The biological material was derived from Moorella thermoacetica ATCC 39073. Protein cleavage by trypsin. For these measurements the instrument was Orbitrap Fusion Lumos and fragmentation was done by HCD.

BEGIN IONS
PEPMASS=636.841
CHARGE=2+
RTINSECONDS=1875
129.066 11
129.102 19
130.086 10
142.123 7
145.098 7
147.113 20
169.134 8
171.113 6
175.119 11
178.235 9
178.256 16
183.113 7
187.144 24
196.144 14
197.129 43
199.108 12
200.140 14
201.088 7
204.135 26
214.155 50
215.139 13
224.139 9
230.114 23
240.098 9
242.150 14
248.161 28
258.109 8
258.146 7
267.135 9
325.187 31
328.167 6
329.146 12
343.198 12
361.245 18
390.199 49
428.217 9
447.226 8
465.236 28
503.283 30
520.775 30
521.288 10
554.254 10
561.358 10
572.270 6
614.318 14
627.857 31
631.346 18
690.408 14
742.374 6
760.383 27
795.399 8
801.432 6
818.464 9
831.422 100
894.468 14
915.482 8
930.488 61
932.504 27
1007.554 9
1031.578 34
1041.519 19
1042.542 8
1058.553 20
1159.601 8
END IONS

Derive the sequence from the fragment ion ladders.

The 2+ precursor at m/z 636.841 corresponds to a neutral mass of 1271.667 Da.

Here is the y series, read from the C-terminus and starting from water plus a proton (19.018):
y1 147.113: +128.095 = K
y2 204.135: +57.022 = G
y 390.199: +186.064 = a gap consistent with W, or A + D, or E + G
y 503.283: +113.084 = L/I
y 631.346: +128.063 = Q
y 760.383: +129.037 = E
y 831.422: +71.039 = A
y 930.488: +99.066 = V
y 1058.553: +128.065 = Q
y 1159.601: +101.048 = T
Last y ion to whole peptide (MH+): 113.07 = L/I

We read the b series from the N-terminus, starting from a proton (1.007):
b2 215.139: +214.132 = a gap consistent with L/I + T
b3 343.198: +128.059 = Q

So far the sequence reads LTQVAEQL<186.064>GK, with masses in place of the unread parts. I and L are not distinguished.

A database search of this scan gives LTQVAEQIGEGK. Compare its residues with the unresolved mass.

GE weighs 186.064, for the gap of 186.064.
Total: 1271.672 Da calculated, 1271.667 Da from the precursor.

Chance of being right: 99%
Matched peaks: 129.102 y1-H2O, 130.086 y1-NH3, 147.113 y1, 171.113 internal VA, 187.144 a2, 197.129 b2-H2O, 201.088 internal AE, 204.135 y2, 215.139 b2, 230.114 internal TQ, 240.098 internal EQ-H2O, 258.109 internal EQ, 325.187 b3-H2O, 329.146 internal AEQ, 343.198 b3, 390.199 y4, 428.217 internal QVAE, 503.283 y5, 520.775 y10-H2O²⁺, 614.318 y6-NH3, 631.346 y6, 742.374 y7-H2O, 760.383 y7, 831.422 y8, 930.488 y9, 1041.519 y10-NH3, 1058.553 y10, 1159.601 y11
Apparently also in the isolation window: QIVNQETVITK, charge 2, m/z 636.86; its peaks: 242.150 b2, 248.161 y2, 361.245 y3, 561.358 y5, 690.408 y6, 818.464 y7, 932.504 y8, 1031.578 y9